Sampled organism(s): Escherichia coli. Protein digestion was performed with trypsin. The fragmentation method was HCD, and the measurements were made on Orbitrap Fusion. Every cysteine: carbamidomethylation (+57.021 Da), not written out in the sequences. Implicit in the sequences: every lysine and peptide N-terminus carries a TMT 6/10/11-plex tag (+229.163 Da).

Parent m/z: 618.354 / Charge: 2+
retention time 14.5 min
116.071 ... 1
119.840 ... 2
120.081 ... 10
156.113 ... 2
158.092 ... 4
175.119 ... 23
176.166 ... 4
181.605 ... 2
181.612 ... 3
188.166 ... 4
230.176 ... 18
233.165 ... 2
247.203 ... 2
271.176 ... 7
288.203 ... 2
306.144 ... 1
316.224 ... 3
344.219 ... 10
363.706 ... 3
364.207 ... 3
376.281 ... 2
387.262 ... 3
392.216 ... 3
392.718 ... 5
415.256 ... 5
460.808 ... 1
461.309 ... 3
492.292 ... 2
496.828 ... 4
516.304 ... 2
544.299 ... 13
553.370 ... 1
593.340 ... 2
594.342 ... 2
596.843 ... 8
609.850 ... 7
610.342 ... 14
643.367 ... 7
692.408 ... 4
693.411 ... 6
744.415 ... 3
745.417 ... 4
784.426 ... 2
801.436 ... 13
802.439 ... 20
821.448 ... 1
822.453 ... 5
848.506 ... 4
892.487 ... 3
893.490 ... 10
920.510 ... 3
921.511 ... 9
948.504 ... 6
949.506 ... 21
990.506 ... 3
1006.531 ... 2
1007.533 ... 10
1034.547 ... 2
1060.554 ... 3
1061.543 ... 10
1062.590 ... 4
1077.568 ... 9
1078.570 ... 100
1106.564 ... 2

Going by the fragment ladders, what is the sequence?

The precursor, m/z 618.354 with charge state 2+, has neutral mass 1234.693 Da.

The y series goes from the C-terminus, and its starting value is water plus a proton (19.018):
y1 175.119: +156.101 = R
y2 288.203: +113.084 = L/I
y4 492.292: +204.089 = a gap, perhaps F + G
y5 593.340: +101.048 = T
y6 692.408: +99.068 = V
y7 821.448: +129.040 = E
y8 892.487: +71.039 = A
Final y -> MH+: 343.21 = N with the terminal +229.16

b series, read from the N-terminus, beginning at a proton (1.007):
b1 344.219: +343.212 = N with the terminal +229.16
b2 415.256: +71.037 = A
b3 544.299: +129.043 = E
b4 643.367: +99.068 = V
b5 744.415: +101.048 = T
b6 801.436: +57.021 = G
b7 948.504: +147.068 = F
From the last b ion up to MH+ less water: 269.19 = a gap, perhaps L/I + R

Match = NAEVTGFIR, mass (calc.) = 1234.687 Da. The ladders do not distinguish L from I.

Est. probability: 0.99
Matched peaks: 175.119 is y1, 544.299 is b3, 801.436 is b6, 120.081 is imm. F, 344.219 is b1, 643.367 is b4, 271.176 is y2-NH3, 948.504 is b7, 415.256 is b2, 692.408 is y6, 158.092 is y1-NH3, 387.262 is a2, 316.224 is a1, 920.510 is a7, 744.415 is b5, 892.487 is y8, 593.340 is y5, 492.292 is y4, 288.203 is y2, 516.304 is a3, 821.448 is y7, 306.144 is internal-TGF